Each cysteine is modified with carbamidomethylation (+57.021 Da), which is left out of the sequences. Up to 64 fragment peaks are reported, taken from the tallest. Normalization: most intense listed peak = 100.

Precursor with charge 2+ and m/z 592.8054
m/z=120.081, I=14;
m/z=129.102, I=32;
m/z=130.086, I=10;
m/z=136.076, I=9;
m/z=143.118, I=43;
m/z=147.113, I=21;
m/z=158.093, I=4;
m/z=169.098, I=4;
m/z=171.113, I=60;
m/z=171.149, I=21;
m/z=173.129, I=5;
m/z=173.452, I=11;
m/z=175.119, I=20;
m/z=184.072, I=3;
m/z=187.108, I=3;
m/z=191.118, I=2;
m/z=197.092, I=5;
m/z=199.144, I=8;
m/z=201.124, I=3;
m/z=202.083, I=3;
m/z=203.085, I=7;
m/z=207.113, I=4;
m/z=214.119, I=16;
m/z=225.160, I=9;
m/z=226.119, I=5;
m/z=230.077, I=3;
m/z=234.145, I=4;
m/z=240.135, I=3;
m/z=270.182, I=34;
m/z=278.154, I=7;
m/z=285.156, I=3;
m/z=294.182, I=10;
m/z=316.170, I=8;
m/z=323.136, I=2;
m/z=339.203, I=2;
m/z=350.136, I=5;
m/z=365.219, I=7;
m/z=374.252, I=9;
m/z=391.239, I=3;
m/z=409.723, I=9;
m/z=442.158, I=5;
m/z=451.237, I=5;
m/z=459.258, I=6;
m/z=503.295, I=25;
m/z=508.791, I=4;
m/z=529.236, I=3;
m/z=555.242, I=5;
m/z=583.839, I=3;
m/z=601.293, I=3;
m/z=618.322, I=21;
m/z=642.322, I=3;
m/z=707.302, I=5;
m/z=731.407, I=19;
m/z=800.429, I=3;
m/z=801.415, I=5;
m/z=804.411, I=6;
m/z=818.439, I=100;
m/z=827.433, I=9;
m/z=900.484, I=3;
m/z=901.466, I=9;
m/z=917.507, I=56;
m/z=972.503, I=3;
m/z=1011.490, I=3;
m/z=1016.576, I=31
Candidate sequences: {"NDKGEYIAFK": 0.90}
Molecular formula: C54H81N13O17 | Calculated mass: 1183.5873 Da | Mass error: +7.5 ppm | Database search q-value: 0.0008 | Protein match: Glycine--tRNA ligase beta subunit (glyS, Q8RH44) | Protein positions: 106-115 | Protein's organism: Fusobacterium nucleatum | Neutral mass: 1183.596 Da
Fragment annotation:
- 129.102: y1-H2O
- 147.113: y1
- 120.081: imm F
- 294.182: y2
- 130.086: y1-NH3
- 827.433: y7
- 136.076: imm Y
- 365.219: y3
- 707.302: b6
- 202.083: a2
- 230.077: b2
Apparently also in the isolation window: VNAPNDDLISK, 2+, precursor 593.31. Ions: b2 214.119, y2 234.145, b3 285.156, y7 804.411, y8 901.466, y9 972.503

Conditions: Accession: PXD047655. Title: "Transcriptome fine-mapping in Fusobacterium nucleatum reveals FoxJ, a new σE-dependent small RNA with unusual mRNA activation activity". Sample organism: Fusobacterium nucleatum subsp. nucleatum ATCC 23726. The sample: strain: ATCC 23726; material: cells; genome: NZ_CP028109.1. The enzyme used for digestion was trypsin. Acquisition: HCD on Orbitrap Fusion.